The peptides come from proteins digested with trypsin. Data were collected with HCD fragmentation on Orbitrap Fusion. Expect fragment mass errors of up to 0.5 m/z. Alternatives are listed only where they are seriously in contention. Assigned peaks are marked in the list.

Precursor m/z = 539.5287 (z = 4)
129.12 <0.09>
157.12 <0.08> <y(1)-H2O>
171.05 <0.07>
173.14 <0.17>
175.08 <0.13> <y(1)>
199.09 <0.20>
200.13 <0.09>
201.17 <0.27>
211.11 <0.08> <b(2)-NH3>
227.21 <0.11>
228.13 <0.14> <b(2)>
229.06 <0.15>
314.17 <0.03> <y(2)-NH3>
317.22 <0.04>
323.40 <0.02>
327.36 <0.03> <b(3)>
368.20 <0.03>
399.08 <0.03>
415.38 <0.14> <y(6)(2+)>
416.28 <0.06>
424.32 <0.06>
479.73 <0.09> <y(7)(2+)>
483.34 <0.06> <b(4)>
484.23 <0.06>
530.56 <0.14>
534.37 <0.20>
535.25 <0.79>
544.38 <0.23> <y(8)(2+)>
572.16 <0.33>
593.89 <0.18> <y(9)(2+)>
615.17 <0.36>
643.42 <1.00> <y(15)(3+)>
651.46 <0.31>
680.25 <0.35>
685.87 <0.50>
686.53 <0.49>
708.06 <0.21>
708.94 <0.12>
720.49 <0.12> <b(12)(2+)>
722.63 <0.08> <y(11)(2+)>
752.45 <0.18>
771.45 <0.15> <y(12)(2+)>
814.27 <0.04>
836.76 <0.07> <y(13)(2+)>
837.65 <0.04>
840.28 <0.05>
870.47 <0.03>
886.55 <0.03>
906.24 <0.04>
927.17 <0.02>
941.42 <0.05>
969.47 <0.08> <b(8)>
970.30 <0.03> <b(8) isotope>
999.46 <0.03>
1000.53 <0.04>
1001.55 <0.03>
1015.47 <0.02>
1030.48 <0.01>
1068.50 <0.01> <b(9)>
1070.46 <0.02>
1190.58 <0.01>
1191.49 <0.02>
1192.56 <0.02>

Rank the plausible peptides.
VQVRMPEEVEELEQQRR
Confidence: 0.99